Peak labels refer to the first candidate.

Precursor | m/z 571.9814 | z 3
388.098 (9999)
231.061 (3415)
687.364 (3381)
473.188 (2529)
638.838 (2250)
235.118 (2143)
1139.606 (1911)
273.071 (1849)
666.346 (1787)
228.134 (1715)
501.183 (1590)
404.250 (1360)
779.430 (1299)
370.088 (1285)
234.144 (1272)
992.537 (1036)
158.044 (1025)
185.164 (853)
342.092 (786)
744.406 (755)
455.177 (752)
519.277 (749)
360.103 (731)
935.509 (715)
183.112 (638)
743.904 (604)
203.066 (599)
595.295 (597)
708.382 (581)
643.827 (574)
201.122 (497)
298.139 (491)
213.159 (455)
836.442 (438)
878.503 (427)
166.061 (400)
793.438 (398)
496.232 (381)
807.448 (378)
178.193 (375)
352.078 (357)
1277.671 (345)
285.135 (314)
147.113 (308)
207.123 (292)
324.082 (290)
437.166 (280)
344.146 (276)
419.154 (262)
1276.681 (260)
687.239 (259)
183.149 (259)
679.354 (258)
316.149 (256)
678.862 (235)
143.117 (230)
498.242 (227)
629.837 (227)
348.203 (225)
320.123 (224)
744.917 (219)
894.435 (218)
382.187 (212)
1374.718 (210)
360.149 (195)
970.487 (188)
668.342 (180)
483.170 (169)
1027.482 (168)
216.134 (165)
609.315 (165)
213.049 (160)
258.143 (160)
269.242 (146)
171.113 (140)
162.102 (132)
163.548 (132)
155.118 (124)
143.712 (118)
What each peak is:
147.113 y1+ +K
234.144 y2+ +S
404.250 y4+ +GL
519.277 y5+ +D
666.346 y6+ +F
779.430 y7+ +L
878.503 y8+ +V
992.537 y9+ +N
1139.606 y10+ +F
638.838 y11++ +H
687.364 y12++ +P
743.904 y13++ +L
793.438 y14++ +V
228.134 b3+ +GAV
836.442 b8+
935.509 b9+ +V
216.134 y2-H2O+
629.837 y11-H2O++
258.143 int(GLS)
320.123 int(FDG)
348.203 int(LPH)
382.187 int(PHF)
496.232 int(PHFN)
498.242 int(HFNV)
595.295 int(PHFNV)
708.382 int(PHFNVL)
744.406 y13++ iso1
Proposed peptide: GAVLPHFNVLFDGLSK (near certain)
Mods: none
Molecular formula: C81H124N20O21
Theoretical neutral mass: 1712.9250 Da
Intensity explained: 38%
Backbone bonds with an ion: 13 of 15
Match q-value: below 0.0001
Species: Homo sapiens
Observed mass: 1712.922 Da
Residues the ladder does not order: G1-A2, G13-L14

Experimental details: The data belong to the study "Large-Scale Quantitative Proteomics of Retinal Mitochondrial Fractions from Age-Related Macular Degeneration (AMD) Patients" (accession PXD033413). Species sampled: Homo sapiens. Experimental condition: material: retinal pigment epithelium, organelle-enriched fraction; clinical group: no AMD (Minnesota Grading System stage 1). Proteins were proteolysed with trypsin. Data were collected on Orbitrap Fusion Lumos.